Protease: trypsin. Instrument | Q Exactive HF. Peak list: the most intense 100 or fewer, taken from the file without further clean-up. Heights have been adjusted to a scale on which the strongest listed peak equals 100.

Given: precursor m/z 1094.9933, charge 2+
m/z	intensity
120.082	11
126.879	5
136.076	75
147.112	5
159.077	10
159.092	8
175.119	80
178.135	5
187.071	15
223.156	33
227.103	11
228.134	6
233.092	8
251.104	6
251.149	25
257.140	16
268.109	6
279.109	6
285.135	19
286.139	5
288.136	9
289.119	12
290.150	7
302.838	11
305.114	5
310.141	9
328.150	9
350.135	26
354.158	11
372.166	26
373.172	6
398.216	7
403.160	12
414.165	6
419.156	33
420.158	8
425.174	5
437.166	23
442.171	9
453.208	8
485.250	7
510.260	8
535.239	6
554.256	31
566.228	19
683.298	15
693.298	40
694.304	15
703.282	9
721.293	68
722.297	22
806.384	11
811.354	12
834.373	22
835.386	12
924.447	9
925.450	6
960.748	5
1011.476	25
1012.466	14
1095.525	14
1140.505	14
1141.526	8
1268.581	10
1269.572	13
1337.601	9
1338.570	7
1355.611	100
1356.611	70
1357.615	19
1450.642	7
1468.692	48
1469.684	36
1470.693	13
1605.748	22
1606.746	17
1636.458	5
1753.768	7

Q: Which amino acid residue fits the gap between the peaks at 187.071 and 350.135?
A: Difference 163.064, in line with tyrosine (Y) (residue mass 163.063).

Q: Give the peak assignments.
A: {"175.119": "y(1)", "290.150": "y(2)", "453.208": "y(3)", "554.256": "y(4)", "683.298": "y(5)", "811.354": "y(6)", "924.447": "y(7)", "1011.476": "y(8)", "1140.505": "y(9)", "1268.581": "y(10)", "1355.611": "y(11)", "1468.692": "y(12)", "1605.748": "y(13)", "187.071": "b(2)", "350.135": "b(3)", "437.166": "b(4)", "721.293": "b(6)", "834.373": "b(7)", "1337.601": "y(11)-H2O", "1338.570": "y(11)-NH3", "419.156": "b(4)-H2O", "566.228": "b(5)-H2O", "703.282": "b(6)-H2O", "159.077": "a(2)", "693.298": "a(6)", "806.384": "a(7)", "223.156": "int(HI-CO)", "233.092": "int(YS-H2O)", "251.104": "int(YS)", "251.149": "int(HI)", "257.140": "int(FH-CO)", "285.135": "int(FH)", "354.158": "int(SFH-H2O)", "372.166": "int(SFH)", "398.216": "int(FHI)", "485.250": "int(SFHI)", "120.082": "F immonium", "136.076": "Y immonium", "286.139": "int(FH) isotope", "373.172": "int(SFH) isotope", "420.158": "b(4)-H2O isotope", "694.304": "a(6) isotope", "722.297": "b(6) isotope", "925.450": "y(7) isotope", "1356.611": "y(11) isotope", "1357.615": "y(11) 2nd isotope", "1469.684": "y(12) isotope", "1470.693": "y(12) 2nd isotope", "1606.746": "y(13) isotope"}

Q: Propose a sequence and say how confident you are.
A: DAYSFHISQESLQETYDR
Posterior probability: 0.99
Other candidates: n/a

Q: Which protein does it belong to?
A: Proline--tRNA ligase (proS, B4F249, Proteus mirabilis), residues 159 to 176.

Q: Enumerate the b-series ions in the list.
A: b2, b3, b4, b6 and b7.

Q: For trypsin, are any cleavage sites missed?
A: None were missed.

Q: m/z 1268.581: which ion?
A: m/z 1268.581 is assigned as y(10), that is, the last 10 residues (QESLQETYDR), charge 1+.